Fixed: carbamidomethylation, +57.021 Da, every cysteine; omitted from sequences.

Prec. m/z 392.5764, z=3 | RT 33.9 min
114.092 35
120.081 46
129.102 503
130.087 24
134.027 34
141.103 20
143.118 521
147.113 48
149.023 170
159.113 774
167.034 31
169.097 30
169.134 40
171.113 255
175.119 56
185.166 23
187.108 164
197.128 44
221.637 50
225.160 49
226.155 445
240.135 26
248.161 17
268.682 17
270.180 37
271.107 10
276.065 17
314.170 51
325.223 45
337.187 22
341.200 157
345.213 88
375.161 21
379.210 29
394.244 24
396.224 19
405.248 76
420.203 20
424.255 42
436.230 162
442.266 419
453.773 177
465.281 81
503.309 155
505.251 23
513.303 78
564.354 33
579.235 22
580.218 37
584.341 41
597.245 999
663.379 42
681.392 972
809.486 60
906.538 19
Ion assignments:
y1 +K: 147.113
y2 +T: 248.161
y3 +P: 345.213
y4 +P: 442.266
y4 2+: 221.637
y5 +A: 513.303
y6 +A: 584.341
y7 +P: 681.392
y7 2+: 341.200
y8 +K: 809.486
y8 2+: 405.248
y9 +P: 906.538
y9 2+: 453.773
y10 2+ +V: 503.309
b2 +GL: 171.113
b3 +V: 270.180
y1-H2O: 129.102
y1-NH3: 130.087
y4-H2O: 424.255
y7-H2O: 663.379
a2: 143.118
PA-CO internal: 141.103
PA internal: 169.097
VP-CO internal: 169.134
VP internal: 197.128
PK internal: 226.155
PAA internal: 240.135
VPK internal: 325.223
PAAP internal: 337.187
PKPA internal: 394.244
PKPAA internal: 465.281
Peptide matches:
1. GLVPKPAAPPTK (prob. 99%)
Elemental formula: C55H94N14O14
Calculated mass: 1174.7074 Da
Error: -0.0 ppm
Matched intensity: 62%
Protein's organism: Homo sapiens
Neutral mass: 1174.707 Da
Residues the ladder does not order: G1-L2

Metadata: The sample originates from Homo sapiens. The peptides result from digestion with trypsin. Fragmentation: HCD.